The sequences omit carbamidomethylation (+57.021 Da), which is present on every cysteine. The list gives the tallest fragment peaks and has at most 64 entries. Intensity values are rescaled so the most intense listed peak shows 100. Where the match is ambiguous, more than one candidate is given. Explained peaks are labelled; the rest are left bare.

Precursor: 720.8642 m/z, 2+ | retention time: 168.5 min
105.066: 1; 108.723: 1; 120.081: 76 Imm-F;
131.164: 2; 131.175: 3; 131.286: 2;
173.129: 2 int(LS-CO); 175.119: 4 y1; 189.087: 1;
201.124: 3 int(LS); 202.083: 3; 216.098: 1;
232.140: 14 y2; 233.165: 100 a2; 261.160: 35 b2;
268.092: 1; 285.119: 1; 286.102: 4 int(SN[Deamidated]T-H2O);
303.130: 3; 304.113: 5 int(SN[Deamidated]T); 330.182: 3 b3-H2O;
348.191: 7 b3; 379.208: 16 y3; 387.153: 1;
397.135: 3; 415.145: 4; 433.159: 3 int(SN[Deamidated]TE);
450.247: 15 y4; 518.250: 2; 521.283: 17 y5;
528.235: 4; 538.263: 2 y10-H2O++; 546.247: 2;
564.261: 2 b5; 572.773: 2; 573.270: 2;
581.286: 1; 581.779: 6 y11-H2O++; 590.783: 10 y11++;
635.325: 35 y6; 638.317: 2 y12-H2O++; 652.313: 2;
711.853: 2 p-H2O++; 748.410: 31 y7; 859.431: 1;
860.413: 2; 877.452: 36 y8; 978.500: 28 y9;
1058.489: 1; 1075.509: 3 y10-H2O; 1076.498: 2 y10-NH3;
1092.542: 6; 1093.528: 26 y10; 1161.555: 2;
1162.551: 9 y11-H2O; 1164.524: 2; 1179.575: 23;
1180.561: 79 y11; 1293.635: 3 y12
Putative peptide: FLSN[Deamidated]TELNAAFGR
ID confidence: firm
Molecular formula: C64H97N17O21 | Monoisotopic mass: 1439.7045 Da | Error: +6.5 ppm | Matched intensity: 88% | Bonds covered: 12 of 12 | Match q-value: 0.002 | Measured neutral mass: 1439.714 Da

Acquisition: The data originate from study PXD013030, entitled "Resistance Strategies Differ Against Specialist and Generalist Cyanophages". The sample: organism: Synechococcus; treatment: cyanophage infection. Digestion was done with trypsin. How were the spectra acquired? On Q Exactive, using HCD.